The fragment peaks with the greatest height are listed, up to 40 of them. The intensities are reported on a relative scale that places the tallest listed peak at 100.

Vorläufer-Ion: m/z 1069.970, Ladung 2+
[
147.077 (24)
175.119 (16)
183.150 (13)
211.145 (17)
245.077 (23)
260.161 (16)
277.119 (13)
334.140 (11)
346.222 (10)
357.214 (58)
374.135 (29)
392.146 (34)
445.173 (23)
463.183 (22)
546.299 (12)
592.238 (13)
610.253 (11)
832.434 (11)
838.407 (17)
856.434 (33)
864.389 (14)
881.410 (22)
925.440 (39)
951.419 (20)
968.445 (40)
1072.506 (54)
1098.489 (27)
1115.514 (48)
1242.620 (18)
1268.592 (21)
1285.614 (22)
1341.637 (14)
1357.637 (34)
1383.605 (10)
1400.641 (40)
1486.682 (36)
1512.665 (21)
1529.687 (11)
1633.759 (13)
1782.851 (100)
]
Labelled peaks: [(175.119, "y1 +R"), (346.222, "y2 +K[Carbamyl]"), (546.299, "y4 +AE"), (881.410, "y7 +GYD"), (968.445, "y8 +S"), (1115.514, "y9 +F"), (1285.614, "y11 +GL"), (1400.641, "y12 +D"), (1529.687, "y13 +E"), (245.077, "b2 +ED"), (392.146, "b3 +F"), (463.183, "b4 +A"), (610.253, "b5 +F"), (864.389, "y7-NH3"), (951.419, "y8-NH3"), (1098.489, "y9-NH3"), (1268.592, "y11-NH3"), (1383.605, "y12-NH3"), (1512.665, "y13-NH3"), (374.135, "b3-H2O"), (445.173, "b4-H2O"), (592.238, "b5-H2O"), (277.119, "int. FE"), (334.140, "int. DFA")]
Match: EDFAFEDGLFSGYDAEK[Carbamyl]R [0.90]
Modifications: carbamylation on K17 | Formula: C95H131N23O34 | Theoretical neutral mass: 2137.9229 Da | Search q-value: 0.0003 | From protein: Formate dehydrogenase-N subunit alpha (fdnG, A0A7H8UGN5) | Taxon: Enterobacter cloacae | Neutral mass: 2137.925 Da

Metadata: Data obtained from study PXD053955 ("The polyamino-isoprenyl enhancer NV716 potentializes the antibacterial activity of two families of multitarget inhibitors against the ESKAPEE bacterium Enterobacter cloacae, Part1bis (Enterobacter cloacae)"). In terms of species, the sample is from Enterobacter cloacae. Recorded for this sample: strain: ATCC 23355; material: cell lysate; extract: streptavidin enrichment of click-labelled proteins. Protein digestion was performed with trypsin. Instrument of acquisition: Q Exactive Plus. Peaks come from MaxQuant's processed lists, in which most multiply charged fragments are given as 1+.